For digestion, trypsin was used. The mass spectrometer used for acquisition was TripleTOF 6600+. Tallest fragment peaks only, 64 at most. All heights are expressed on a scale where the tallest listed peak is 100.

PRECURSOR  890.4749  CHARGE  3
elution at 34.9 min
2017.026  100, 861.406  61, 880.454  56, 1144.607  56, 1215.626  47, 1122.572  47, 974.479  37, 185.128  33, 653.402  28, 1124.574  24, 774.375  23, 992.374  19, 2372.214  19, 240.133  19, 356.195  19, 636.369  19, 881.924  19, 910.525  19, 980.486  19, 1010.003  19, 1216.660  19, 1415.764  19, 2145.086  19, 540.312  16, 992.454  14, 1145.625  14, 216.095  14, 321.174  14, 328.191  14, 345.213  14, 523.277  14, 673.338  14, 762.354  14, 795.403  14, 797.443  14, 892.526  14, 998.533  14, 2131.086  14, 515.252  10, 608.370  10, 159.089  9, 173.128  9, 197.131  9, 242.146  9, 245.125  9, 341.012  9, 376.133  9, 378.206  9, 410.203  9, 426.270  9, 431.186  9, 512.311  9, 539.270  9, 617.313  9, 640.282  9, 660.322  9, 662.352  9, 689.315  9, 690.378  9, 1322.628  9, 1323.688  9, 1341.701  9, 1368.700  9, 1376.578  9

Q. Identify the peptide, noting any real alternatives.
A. {"LAIQNLGSISEQSIAGLISTGTHGSSK": 0.99}

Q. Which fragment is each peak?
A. 321.174: y3, 515.252: y5, 673.338: y7, 774.375: y8, 861.406: y9, 974.479: y10, 1144.607: y12, 1215.626: y13, 1415.764: y15, 880.454: y18++, 980.486: y20++, 2017.026: y21, 1122.572: y23++, 2372.214: y24, 185.128: b2, 426.270: b4, 540.312: b5, 653.402: b6, 797.443: b8, 910.525: b9, 1341.701: b13, 523.277: b5-NH3, 636.369: b6-NH3, 892.526: b9-H2O, 1323.688: b13-H2O, 356.195: internal-IQN

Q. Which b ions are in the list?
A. b2, b4, b5, b6, b8, b9 and b13.

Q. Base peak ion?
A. m/z 2017.026: y21, the last 21 residues (GSISEQSIAGLISTGTHGSSK), charge 1+.

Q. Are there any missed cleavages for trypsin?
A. Zero.